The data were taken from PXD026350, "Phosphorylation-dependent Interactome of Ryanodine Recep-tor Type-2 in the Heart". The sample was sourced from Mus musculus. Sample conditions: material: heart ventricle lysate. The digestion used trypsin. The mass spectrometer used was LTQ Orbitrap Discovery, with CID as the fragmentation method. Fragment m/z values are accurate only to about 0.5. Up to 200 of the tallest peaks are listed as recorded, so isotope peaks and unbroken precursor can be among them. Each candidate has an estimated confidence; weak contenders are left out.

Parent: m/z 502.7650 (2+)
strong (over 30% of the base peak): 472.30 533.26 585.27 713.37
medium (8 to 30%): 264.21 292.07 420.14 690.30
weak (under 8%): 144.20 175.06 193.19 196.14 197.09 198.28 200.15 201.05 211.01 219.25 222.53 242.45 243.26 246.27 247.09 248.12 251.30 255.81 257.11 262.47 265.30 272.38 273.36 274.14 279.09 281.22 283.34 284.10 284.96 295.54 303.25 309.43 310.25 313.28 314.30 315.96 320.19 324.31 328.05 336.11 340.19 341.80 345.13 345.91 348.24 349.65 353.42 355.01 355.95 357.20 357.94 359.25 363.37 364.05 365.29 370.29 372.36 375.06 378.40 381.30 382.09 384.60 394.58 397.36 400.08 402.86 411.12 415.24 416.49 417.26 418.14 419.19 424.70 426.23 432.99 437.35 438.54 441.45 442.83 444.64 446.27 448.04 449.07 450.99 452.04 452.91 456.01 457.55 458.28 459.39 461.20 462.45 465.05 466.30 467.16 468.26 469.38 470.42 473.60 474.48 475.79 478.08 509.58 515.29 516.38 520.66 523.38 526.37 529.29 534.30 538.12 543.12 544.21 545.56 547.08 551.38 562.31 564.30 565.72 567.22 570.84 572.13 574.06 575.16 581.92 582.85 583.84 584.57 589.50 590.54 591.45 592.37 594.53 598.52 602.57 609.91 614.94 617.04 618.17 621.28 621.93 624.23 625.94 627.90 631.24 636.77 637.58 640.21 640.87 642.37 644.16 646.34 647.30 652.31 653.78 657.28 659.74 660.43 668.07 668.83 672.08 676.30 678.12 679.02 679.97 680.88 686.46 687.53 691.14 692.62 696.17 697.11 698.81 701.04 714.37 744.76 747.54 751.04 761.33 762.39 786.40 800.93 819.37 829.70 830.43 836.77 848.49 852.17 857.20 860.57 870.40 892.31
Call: (+57.02)-SFQLPAER (tentative, 60%)
Neutral mass: 1003.515 Da
Explained peaks:
175.06,y1
264.21,a2
274.14,b2-H2O
292.07,b2
375.06,y3
420.14,b3
472.30,y4
515.29,b4-H2O
533.26,b4
534.30,b4 iso1
585.27,y5
713.37,y6
714.37,y6 iso1